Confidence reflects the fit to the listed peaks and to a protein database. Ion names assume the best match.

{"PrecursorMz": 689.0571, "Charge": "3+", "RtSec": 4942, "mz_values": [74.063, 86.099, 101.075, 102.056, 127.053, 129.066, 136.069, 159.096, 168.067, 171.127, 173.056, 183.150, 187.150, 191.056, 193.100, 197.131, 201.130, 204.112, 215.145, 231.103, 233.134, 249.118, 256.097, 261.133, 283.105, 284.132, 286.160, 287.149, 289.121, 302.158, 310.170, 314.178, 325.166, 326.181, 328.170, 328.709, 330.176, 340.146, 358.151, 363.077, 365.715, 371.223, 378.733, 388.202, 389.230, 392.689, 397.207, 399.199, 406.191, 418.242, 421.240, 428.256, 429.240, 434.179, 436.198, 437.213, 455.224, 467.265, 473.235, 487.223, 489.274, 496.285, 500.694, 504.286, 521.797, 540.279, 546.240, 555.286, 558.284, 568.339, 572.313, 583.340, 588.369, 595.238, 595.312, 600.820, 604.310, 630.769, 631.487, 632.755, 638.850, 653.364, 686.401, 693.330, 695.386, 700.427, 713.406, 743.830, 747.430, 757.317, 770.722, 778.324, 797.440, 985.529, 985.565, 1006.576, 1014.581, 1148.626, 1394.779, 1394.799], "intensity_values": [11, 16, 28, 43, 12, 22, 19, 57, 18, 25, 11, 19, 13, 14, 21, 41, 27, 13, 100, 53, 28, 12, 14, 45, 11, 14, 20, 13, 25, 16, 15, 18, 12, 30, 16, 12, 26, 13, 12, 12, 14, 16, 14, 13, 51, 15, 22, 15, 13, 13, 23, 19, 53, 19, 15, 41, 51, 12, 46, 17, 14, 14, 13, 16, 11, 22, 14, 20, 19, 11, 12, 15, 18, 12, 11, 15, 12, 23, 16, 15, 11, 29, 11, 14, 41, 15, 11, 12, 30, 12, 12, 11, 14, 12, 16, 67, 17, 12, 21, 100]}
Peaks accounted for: y1^2 = 74.063, y2 = 310.170, y3 = 397.207, y6 = 695.386, y9 = 1006.576, y12 = 1394.779, y13^2 = 747.430, b4 = 473.235, b5 = 572.313, b3-H2O = 326.181, b4-H2O = 455.224, b6-H2O = 653.364, b9-NH3^2 = 521.797, a1 = 102.056, a2 = 215.145, TEV internal = 330.176, PYK internal = 389.230, TEVV internal = 429.240, imm(L/I) = 86.099
First choice: EITEVVPYKPLTANISYK
Est. probability: 90%
Alternatives: none found
Mods: none
Elemental formula: C96H153N21O29
Calculated mass: 2064.1143 Da
Precursor error: +17.0 ppm
Share of listed intensity explained: 31%

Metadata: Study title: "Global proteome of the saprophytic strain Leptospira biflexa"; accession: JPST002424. The study catalogues the global proteome of the saprophytic spirochete Leptospira biflexa serovar Patoc strain Patoc 1 (Paris). It compares the proteome with that of pathogenic Leptospira interrogans by orthology analysis. The runs are gel sections of SDS-PAGE lanes of L. biflexa protein samples. Leptospira biflexa cell proteins separated by SDS-PAGE; lanes cut into sections, in-gel digested, analysed by LC-MS/MS on a Q Exactive. Protease: trypsin. The mass spectrometer used for acquisition was Q Exactive.